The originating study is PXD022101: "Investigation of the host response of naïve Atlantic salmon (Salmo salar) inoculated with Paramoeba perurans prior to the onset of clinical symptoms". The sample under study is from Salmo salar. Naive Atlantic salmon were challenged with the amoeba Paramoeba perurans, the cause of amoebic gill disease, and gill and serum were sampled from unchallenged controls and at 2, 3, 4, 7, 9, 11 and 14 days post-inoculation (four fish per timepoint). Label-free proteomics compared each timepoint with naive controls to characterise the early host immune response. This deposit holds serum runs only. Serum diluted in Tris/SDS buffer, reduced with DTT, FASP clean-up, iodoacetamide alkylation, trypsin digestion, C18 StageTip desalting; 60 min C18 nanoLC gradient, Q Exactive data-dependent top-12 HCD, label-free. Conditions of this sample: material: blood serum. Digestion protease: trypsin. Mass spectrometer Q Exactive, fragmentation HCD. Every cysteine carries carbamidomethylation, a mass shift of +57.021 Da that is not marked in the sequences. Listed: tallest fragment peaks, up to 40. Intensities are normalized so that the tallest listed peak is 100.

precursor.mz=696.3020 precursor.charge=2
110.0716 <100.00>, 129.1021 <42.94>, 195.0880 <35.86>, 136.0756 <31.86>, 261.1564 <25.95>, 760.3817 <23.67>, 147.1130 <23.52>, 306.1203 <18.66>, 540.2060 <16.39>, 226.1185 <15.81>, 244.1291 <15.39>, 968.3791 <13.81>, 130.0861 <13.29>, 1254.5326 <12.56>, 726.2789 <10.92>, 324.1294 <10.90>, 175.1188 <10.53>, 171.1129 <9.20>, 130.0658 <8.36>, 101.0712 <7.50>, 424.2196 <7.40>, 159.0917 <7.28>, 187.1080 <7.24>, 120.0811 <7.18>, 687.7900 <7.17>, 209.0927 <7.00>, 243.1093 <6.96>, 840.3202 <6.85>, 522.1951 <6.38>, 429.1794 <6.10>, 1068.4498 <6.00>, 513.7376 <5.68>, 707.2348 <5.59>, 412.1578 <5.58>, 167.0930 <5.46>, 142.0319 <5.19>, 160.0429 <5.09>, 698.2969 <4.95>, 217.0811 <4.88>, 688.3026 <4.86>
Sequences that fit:
  HGESEWNQYNK (almost certain)
Modified residues: none
Chemical formula: C60H82N18O21
Monoisotopic mass: 1390.5902 Da
Intensity explained: 77%
Bonds covered: 9 of 10
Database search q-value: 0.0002
Ions assigned: {"147.1130": "y_1+", "261.1564": "y_2+", "424.2196": "y_3+", "1254.5326": "y_10+", "195.0880": "b_2+", "324.1294": "b_3+", "540.2060": "b_5+", "726.2789": "b_6+", "840.3202": "b_7+", "968.3791": "b_8+", "129.1021": "y_1-H2O+", "130.0861": "y_1-NH3+", "244.1291": "y_2-NH3+", "306.1203": "b_3-H2O+", "522.1951": "b_5-H2O+", "412.1578": "b_7-NH3++", "167.0930": "a_2+", "687.7900": "p-NH3++", "217.0811": "internal-ES", "243.1093": "internal-NQ", "101.0712": "Imm-Q", "110.0716": "Imm-H", "136.0756": "Imm-Y", "159.0917": "Imm-W"}